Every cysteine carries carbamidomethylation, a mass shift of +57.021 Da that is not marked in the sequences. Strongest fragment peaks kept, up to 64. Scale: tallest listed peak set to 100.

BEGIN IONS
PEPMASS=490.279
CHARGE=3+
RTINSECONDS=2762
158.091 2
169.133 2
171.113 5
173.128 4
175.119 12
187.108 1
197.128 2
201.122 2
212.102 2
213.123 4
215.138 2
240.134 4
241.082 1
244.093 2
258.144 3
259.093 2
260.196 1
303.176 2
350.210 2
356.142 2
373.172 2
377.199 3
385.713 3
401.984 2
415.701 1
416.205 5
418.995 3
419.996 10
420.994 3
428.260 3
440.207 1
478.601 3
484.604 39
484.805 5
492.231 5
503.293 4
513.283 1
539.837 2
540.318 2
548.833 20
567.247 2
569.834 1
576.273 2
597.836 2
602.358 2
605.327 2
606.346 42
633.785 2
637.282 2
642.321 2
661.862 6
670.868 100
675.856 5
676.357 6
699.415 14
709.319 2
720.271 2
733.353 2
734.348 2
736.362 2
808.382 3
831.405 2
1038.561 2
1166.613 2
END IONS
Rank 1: KEDQLRPVSIQR
Confidence: 99%
Modified residues: none; Chemical formula: C62H109N21O20; Calculated mass: 1467.8158 Da; Cleavages seen: 10 of 11; Protein match: Ribonuclease PH (rph, O67069); Protein positions: 7-18; Taxon: Aquifex aeolicus; Precursor neutral mass: 1467.815 Da
Marked peaks:
| m/z | ion |
|---|---|
| 158.091 | y1-NH3 |
| 169.133 | PV-CO internal |
| 173.128 | SI-CO internal |
| 175.119 | y1 |
| 187.108 | VS internal |
| 197.128 | PV internal |
| 201.122 | SI internal |
| 240.134 | b2-H2O |
| 244.093 | DQ internal |
| 258.144 | b2 |
| 303.176 | y2 |
| 350.210 | y6 2+ |
| 356.142 | b3-NH3 |
| 373.172 | b3 |
| 377.199 | b6-NH3 2+ |
| 385.713 | b6 2+ |
| 428.260 | y7 2+ |
| 484.604 | parent-NH3 3+ |
| 484.805 | y8 2+ |
| 503.293 | y4 |
| 540.318 | y9-NH3 2+ |
| 548.833 | y9 2+ |
| 597.836 | y10-NH3 2+ |
| 602.358 | y5 |
| 606.346 | y10 2+ |
| 661.862 | y11-H2O 2+ |
| 670.868 | y11 2+ |
| 699.415 | y6 |

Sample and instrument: The sample analysed here came from Aquifex aeolicus. Cleavage enzyme: trypsin. Which instrument and fragmentation? Q Exactive and HCD.